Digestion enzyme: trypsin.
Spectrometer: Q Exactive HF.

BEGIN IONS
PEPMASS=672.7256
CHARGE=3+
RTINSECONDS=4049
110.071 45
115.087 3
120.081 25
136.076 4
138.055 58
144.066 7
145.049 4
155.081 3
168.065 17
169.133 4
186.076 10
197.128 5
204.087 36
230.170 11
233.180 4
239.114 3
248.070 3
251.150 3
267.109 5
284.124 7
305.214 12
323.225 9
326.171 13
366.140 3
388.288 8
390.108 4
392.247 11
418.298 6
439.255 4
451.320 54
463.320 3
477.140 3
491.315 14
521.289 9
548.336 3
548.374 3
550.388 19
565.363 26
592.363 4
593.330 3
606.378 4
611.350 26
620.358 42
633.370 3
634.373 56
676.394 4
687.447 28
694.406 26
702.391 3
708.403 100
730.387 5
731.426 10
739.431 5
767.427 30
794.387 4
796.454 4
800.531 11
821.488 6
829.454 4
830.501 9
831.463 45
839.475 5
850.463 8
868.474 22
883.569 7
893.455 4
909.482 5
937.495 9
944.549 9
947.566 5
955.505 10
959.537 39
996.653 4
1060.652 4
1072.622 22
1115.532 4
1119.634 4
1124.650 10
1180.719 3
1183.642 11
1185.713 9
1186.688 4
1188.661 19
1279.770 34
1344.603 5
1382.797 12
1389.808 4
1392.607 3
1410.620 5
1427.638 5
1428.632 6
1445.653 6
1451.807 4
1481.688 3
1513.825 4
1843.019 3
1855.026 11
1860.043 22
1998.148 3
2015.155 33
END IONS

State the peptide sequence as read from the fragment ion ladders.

Precursor m/z = 672.7256, charge = 3+, neutral mass = 2015.155 Da.

y series, C-terminal end first, starting from the mass of water plus a proton (19.018):
y1 451.320: +432.302 = K(+304.21)
y2 565.363: +114.043 = N
y3 694.406: +129.043 = E
y4 831.463: +137.057 = H
y5 944.549: +113.086 = L/I
y? 1382.797: +438.248 = unidentified residues
MH+ - last y ion: 633.37 = unidentified residues

b series, N-terminal residue first, counted from a proton (1.007):
b2 521.289: +520.282 = a gap that could be D + T, or E + S, after taking off the terminal +304.21
b3 634.373: +113.084 = L/I
b4 731.426: +97.053 = P
b5 830.501: +99.075 = V
b6 959.537: +129.036 = E
b7 1072.622: +113.085 = L/I
b8 1185.713: +113.091 = L/I
b10 1451.807: +266.094 = a gap that could be E + H
From the final b ion to the full peptide (MH+, water subtracted): 546.34 = a gap that could be K(+304.21) + N

That gives <gap 520.282>LPVELLHENK(tmtpro); these steps do not settle the rest. Read L as L or I.

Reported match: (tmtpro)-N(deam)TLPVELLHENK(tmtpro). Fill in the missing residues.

(tmtpro)-N(deam)T accounts for the 520.282 gap (calc. 520.282).
Peptide mass: 2015.155 Da (calculated).

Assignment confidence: high
Ions assigned: y1+ (451.320) | y2+ (565.363) | y3+ (694.406) | y4+ (831.463) | y5+ (944.549) | y9+ (1382.797) | b2+ (521.289) | b3+ (634.373) | b4+ (731.426) | b5+ (830.501) | b6+ (959.537) | b7+ (1072.622) | b8+ (1185.713) | b10+ (1451.807) | y2-NH3+ (548.336) | y3-H2O+ (676.394) | a1+ (392.247) | a3+ (606.378) | internal PVE (326.171) | internal LPVE (439.255) | imm H (110.071) | cleaved tag (305.214)